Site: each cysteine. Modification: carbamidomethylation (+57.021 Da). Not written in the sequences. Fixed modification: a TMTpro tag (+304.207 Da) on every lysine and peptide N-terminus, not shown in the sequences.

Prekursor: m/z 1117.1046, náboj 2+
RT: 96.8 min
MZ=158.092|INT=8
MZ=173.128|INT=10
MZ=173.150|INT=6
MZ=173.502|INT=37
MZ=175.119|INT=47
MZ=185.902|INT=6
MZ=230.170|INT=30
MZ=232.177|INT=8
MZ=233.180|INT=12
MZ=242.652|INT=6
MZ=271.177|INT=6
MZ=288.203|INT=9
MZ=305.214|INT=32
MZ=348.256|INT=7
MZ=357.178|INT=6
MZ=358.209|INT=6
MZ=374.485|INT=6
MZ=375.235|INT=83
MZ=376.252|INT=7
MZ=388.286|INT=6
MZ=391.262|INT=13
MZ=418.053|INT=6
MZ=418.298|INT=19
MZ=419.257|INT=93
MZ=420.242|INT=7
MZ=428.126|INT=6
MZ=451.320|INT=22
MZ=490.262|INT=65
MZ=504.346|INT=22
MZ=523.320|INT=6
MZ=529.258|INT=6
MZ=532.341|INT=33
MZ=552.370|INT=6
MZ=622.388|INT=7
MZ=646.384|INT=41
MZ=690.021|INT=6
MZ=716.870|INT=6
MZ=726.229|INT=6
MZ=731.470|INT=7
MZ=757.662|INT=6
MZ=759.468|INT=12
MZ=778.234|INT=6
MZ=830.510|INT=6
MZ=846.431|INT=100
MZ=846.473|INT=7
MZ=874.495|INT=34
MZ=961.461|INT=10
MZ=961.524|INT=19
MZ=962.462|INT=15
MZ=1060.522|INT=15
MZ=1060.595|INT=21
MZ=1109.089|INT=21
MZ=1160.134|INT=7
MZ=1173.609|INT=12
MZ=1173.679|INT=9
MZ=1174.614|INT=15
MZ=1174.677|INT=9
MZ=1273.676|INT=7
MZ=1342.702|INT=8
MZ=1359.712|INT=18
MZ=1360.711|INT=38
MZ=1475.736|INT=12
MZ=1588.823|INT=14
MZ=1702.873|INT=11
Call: NINLDSVIVDLQDDSLR
P(correct): 99%
Modified residues: only the fixed ones; Elemental formula: C89[13C]7H162N24[15N]2O34; Monoisotopic mass: 2232.1922 Da; Error: +1.1 ppm; Bond coverage: 14 of 16; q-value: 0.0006; Protein: Cytochrome b5 reductase 4 (Cyb5r4, Q68EJ0); Residues: 188-204; Species: Rattus norvegicus; Measured neutral mass: 2232.195 Da; Residues the ladder does not order: L11-D13
Fragment annotation:
mz,ion
846.43,y7
419.26,b1
375.24,y3
490.26,y4
175.12,y1
646.38,b3
874.50,b5
532.34,b2
305.21,cleaved tag
504.35,a2
1060.60,b7
961.52,b6
1359.71,y12
1060.52,y9
1174.61,y10 isotope
391.26,a1
1173.61,y10
759.47,b4
961.46,y8
1174.68,b8 isotope
288.20,y2
1173.68,b8
158.09,y1-17
731.47,a4
357.18,DLQ internal
358.21,y3-17
271.18,y2-17

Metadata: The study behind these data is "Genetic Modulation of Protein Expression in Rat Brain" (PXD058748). The sample derives from Rattus norvegicus. Conditions of this sample: material: whole brain. Proteolysis was carried out with trypsin. MS2 spectra: HCD, acquired on Orbitrap Fusion.